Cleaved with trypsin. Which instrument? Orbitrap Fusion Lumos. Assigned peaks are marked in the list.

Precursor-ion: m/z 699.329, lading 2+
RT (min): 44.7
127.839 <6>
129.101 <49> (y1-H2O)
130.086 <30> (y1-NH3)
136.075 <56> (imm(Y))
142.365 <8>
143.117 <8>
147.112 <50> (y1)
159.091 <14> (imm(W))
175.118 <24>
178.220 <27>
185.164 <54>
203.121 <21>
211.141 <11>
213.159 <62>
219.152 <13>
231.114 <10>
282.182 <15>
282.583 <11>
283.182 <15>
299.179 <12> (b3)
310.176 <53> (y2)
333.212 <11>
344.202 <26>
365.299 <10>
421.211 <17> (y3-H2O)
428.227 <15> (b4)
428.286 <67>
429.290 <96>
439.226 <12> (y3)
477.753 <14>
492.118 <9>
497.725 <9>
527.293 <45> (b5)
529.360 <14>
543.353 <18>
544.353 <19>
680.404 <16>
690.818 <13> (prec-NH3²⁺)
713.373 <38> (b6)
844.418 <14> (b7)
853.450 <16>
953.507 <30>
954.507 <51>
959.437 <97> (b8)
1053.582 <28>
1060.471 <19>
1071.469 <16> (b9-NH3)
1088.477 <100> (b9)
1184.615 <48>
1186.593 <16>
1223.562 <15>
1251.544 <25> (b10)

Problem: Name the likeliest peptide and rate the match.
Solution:
- RAAEVWMDEYK (confidence 99%)

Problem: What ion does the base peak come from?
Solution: m/z 1088.477 = b9; the first 9 residues (RAAEVWMDE), charge 1+.